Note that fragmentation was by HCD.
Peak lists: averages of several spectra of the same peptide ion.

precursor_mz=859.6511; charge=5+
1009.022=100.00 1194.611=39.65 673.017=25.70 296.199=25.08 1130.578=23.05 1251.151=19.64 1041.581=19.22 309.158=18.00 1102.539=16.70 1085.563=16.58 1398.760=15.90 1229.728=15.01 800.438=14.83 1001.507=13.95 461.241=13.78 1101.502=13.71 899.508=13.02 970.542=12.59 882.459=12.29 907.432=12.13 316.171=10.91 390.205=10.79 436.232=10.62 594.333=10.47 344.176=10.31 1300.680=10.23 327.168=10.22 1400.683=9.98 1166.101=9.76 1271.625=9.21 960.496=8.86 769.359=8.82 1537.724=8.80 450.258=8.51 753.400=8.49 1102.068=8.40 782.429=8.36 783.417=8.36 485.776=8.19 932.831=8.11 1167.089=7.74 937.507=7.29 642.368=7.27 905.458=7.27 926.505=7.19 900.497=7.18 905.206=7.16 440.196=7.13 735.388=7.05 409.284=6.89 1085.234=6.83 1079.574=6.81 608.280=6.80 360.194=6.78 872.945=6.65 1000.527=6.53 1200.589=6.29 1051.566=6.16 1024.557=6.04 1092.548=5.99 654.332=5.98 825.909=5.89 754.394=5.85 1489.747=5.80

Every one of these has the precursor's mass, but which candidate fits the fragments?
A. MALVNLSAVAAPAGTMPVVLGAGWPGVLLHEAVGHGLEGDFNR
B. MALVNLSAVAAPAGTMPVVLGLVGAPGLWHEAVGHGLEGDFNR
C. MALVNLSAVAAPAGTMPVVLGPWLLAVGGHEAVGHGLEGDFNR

A

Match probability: 0.99
Identified fragments: 1009.02 is y19++, 1194.61 is y23++, 673.02 is y19+++, 296.20 is int(PVV), 1130.58 is y21++, 1251.15 is y24++, 1041.58 is b11, 1085.56 is y32+++ isotope, 1398.76 is y27++, 800.44 is b8, 1101.50 is y10, 899.51 is b9, 970.54 is b10, 882.46 is y16++, 907.43 is y8, 316.17 is b3, 436.23 is y3, 1300.68 is y25++, 327.17 is int(PAGT), 1400.68 is y13, 1166.10 is y22++, 1271.63 is y12, 960.50 is y18++, 769.36 is y14++, 1537.72 is y14, 1102.07 is y20++, 782.43 is b8-H2O, 783.42 is b8-NH3, 932.83 is y27+++, 642.37 is b6, 900.50 is b9 isotope, 409.28 is int(PVVL), 1085.23 is y32+++, 608.28 is y5, 1000.53 is y19-NH3++, 1200.59 is y11, 1024.56 is b11-NH3, 825.91 is y15++